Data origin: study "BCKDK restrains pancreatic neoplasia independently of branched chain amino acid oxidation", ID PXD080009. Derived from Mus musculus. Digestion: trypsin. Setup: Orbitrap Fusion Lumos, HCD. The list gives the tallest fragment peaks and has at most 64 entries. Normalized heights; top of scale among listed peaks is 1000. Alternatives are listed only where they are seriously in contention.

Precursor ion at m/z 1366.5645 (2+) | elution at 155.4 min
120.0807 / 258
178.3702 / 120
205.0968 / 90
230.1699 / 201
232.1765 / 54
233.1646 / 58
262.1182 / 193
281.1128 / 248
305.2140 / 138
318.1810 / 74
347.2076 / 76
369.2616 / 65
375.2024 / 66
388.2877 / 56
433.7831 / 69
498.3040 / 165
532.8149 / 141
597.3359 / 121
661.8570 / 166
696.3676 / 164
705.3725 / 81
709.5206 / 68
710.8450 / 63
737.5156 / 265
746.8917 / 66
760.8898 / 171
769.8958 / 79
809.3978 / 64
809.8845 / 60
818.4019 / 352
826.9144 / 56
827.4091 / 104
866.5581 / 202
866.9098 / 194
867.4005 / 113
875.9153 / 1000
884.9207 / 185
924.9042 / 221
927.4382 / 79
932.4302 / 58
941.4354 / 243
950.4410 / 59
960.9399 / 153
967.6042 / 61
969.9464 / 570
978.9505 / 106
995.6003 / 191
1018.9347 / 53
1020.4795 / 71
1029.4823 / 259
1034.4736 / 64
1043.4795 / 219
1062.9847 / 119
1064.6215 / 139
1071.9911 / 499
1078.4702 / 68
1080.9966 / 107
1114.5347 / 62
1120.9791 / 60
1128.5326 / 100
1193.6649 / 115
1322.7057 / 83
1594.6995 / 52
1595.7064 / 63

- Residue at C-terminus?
  That is aspartate (D).

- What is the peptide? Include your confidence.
  (+304.21)-K(+304.21)EES(+79.97)EES(+79.97)EDDMGFGLFD
How sure: firm, 99%

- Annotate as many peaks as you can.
  b1 737.5156; immonium F 120.0807; y2 281.1128; b10-H3PO4^2 924.9042; b2 866.5581; int GFG 262.1182; b3 995.6003; b4-H3PO4 1064.6215; whole tag 305.2140; b5-H3PO4 1193.6649; b9-H3PO4^2 867.4005; b6-H3PO4 1322.7057; int FGL 318.1810; a1 709.5206; int GFGL 375.2024; a3 967.6042; b14-H3PO4^2 1120.9791; b8-H3PO4^2 809.8845; b12-H3PO4^2 1018.9347

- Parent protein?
  Large ribosomal subunit protein P1 (Rplp1, P47955), residues 98 to 114.